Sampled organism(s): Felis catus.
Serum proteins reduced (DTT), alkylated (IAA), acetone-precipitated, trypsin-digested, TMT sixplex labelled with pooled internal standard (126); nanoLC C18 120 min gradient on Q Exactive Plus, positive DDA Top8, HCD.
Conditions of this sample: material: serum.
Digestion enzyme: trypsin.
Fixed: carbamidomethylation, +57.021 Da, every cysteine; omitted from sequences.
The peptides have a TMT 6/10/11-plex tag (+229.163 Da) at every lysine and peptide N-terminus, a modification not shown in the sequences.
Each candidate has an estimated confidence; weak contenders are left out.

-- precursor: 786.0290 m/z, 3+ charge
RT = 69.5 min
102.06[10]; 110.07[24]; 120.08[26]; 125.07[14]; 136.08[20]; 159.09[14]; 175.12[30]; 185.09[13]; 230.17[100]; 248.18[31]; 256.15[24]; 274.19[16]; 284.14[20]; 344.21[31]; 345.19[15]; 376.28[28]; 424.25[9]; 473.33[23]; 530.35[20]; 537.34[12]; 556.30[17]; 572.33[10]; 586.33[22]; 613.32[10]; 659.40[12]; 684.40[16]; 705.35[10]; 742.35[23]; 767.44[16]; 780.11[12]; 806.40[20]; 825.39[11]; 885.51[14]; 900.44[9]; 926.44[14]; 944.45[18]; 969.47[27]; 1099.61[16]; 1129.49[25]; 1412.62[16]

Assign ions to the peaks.
  175.12 y1
  274.19 y2
  705.35 y6
  806.40 y7
  969.47 y8
  1129.49 y9
  1412.62 y11
  344.21 b1
  556.30 b3
  613.32 b4
  742.35 b5
  944.45 b7
  825.39 b6-H2O
  926.44 b7-H2O
  102.06 imm E
  136.08 imm Y
  159.09 imm W
  230.17 tag ion

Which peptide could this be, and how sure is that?
NPDGETTPWCYTTNSEVR (very high, 99%)

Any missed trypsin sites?
Zero.